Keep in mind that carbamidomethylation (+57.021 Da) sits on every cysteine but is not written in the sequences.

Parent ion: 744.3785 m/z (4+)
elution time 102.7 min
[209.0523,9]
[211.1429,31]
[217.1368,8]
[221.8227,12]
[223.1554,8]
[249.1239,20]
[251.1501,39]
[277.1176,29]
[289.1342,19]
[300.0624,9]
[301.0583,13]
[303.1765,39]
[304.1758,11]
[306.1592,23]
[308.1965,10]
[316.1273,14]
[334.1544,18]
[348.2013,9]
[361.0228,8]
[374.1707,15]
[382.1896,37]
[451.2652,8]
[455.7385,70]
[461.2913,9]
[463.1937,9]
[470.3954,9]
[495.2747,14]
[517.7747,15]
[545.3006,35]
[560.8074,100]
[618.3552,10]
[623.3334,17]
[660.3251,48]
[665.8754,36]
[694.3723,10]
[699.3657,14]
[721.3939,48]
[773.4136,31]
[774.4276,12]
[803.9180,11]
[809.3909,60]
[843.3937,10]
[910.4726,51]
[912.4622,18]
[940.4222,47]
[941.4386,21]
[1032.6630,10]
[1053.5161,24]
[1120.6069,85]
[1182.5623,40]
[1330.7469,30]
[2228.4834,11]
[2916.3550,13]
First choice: LHMIQADMLEWFEPLPIHIDLEQR, probability 0.99
Formula: C136H208N34O37S2 | Calculated monoisotopic mass: 2973.4881 Da | Precursor error: -1.1 ppm | Share of listed intensity explained: 81% | Bonds covered: 17 of 23 | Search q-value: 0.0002 | From protein: Putative Tn7-like transposition protein C (NITMOv2_0118, A0A0K2G6J0) | Species: Nitrospira moscoviensis | Measured neutral mass: 2973.485 Da
Ions assigned: 211.1429 [internal PL] | 223.1554 [a(2)] | 249.1239 [internal FE-28] | 251.1501 [b(2)] | 277.1176 [internal FE] | 303.1765 [y(2)] | 306.1592 [internal WF-28] | 308.1965 [internal PLP] | 316.1273 [internal EW] | 334.1544 [internal WF] | 348.2013 [internal PIH] | 374.1707 [internal MLE] | 382.1896 [b(3)] | 455.7385 [y(7)^2] | 463.1937 [internal EWF] | 495.2747 [b(4)] | 545.3006 [y(4)] | 560.8074 [y(9)^2] | 623.3334 [b(5)] | 660.3251 [y(5)] | 665.8754 [y(11)^2] | 694.3723 [b(6)] | 721.3939 [y(12)-18^2] | 773.4136 [y(6)] | 803.9180 [y(13)^2] | 809.3909 [b(7)] | 910.4726 [y(7)] | 940.4222 [b(8)] | 1053.5161 [b(9)] | 1120.6069 [y(9)] | 1182.5623 [b(10)] | 1330.7469 [y(11)]

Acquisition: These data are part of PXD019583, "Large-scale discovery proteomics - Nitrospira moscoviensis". The material is from Nitrospira moscoviensis. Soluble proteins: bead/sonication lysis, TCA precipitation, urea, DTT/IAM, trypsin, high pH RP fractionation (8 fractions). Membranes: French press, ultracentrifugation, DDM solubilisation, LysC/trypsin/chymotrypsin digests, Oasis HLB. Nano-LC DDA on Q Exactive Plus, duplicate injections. Sample conditions: run type: fraction series; strain: M-1; genome: NZ_CP011801.1; material: cells; medium: NOB mineral salts medium with nitrite; setting: membrane bioreactor, steady state; extract: soluble protein fraction, high pH reversed-phase fractionated; fraction: high pH fraction 7. Enzyme: trypsin.